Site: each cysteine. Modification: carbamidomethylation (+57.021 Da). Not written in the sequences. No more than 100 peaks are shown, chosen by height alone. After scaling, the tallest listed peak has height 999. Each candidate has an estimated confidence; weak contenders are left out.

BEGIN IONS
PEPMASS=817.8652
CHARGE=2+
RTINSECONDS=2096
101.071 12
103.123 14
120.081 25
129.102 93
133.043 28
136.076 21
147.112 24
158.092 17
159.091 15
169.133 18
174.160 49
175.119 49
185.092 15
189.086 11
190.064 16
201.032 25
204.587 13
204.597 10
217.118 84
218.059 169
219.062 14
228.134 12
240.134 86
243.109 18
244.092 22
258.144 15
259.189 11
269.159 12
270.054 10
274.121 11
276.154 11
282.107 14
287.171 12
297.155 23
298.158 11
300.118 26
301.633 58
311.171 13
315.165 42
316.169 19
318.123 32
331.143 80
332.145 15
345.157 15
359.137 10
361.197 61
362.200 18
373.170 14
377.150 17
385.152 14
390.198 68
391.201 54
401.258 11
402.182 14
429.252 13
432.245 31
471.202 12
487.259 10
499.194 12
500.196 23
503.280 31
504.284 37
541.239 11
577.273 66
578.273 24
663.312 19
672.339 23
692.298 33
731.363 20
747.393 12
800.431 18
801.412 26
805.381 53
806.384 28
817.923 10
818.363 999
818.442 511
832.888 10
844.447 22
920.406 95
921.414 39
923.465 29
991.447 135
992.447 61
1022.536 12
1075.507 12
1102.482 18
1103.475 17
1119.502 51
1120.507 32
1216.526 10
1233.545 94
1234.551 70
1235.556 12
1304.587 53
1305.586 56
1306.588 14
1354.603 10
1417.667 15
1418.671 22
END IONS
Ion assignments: 175.119 -> y1 +R | 361.197 -> y2 +W | 577.273 -> y4 +SE | 692.298 -> y5 +D | 805.381 -> y6 +L | 920.406 -> y7 +D | 991.447 -> y8 +A | 1119.502 -> y9 +Q | 1233.545 -> y10 +N | 1304.587 -> y11 +A | 1417.667 -> y12 +L | 218.059 -> b2 +GC | 331.143 -> b3 +L | 402.182 -> b4 +A | 158.092 -> y1-NH3 | 1102.482 -> y9-NH3 | 1216.526 -> y10-NH3 | 499.194 -> b5-NH3 | 190.064 -> a2 | 345.157 -> internal CLA | 101.071 -> imm Q | 133.043 -> imm C(cam) | 159.091 -> imm W | 219.062 -> b2 isotope | 332.145 -> b3 isotope | 362.200 -> y2 isotope | 578.273 -> y4 isotope | 806.384 -> y6 isotope | 921.414 -> y7 isotope | 992.447 -> y8 isotope | 1120.507 -> y9 isotope | 1234.551 -> y10 isotope | 1235.556 -> y10 2nd isotope | 1305.586 -> y11 isotope | 1306.588 -> y11 2nd isotope | 1418.671 -> y12 isotope
Putative peptide: GCLANQADLDSEWR
Confidence: 0.99
Elemental formula: C67H103N21O25S
Calculated monoisotopic mass: 1633.7155 Da
Precursor error: +0.2 ppm
Explained intensity: 34%
Backbone bonds with an ion: 11 of 13
Source protein: Glypican-1 (XELAEV_18027873mg, A0A974CWA2)
Residues: 278-291
Organism: Xenopus laevis

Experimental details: The sample was taken from Xenopus laevis. The sample: material: calvaria bone (frontoparietal); time: stage NF60 (metamorphic tadpole). The protease used was trypsin. Instrument: Q Exactive HF-X (fragmentation by HCD).